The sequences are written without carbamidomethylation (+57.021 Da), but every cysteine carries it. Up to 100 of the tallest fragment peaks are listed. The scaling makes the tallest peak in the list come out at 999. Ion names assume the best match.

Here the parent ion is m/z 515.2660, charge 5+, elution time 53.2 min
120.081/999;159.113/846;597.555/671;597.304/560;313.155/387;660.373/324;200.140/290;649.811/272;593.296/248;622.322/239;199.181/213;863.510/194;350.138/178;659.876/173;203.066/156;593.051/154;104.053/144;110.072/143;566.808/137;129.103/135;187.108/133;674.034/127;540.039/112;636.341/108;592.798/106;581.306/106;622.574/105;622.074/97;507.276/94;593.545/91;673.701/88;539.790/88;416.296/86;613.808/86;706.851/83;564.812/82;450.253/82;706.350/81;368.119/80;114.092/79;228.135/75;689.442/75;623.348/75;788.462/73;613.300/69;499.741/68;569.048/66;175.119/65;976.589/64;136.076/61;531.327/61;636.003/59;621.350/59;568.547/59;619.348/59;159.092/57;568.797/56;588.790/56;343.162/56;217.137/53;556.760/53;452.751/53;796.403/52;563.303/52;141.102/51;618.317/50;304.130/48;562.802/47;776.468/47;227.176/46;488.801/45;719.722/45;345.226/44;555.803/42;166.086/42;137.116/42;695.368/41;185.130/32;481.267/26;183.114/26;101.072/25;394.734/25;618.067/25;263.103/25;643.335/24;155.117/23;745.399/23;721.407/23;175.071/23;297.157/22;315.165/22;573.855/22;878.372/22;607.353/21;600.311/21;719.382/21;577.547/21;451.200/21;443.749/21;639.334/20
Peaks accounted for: 175.119 y1 | 416.296 y3 | 531.327 y4 | 660.373 y5 | 788.462 y6 | 394.734 y6++ | 581.306 y9++ | 636.003 y15+++ | 673.701 y16+++ | 719.382 y17+++ | 187.108 b2 | 592.798 b10++ | 649.811 b11++ | 706.350 b12++ | 200.140 y3-NH3++ | 643.335 y5-NH3 | 450.253 y7-NH3++ | 507.276 y8-NH3++ | 159.113 a2 | 343.162 DNL internal | 368.119 DDH internal | 101.072 immonium Q | 104.053 immonium M | 110.072 immonium H | 120.081 immonium F | 636.341 y15+++ isotope | 674.034 y16+++ isotope | 706.851 b12++ isotope | 719.722 y17+++ isotope
Possible peptides:
#1 SVDDHIVRFDNLMNQKEDKLR (confidence 99%)
Theoretical neutral mass: 2571.2864 Da
Mass error: +2.8 ppm
Neutral mass: 2571.294 Da
Stretches of unproven order: S1-V2, V7-D10, M13-Q15, K19-L20

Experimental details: This sample is of Homo sapiens origin. Conditions of this sample: extract: whole proteome; method: triplex SILAC (light/medium/heavy), basic reversed-phase fractionation, Q Exactive; silac mix: light DMSO, medium lenalidomide 1 uM, heavy lenalidomide 10 uM; fraction: 11. Protein cleavage by trypsin. Fragmentation = HCD.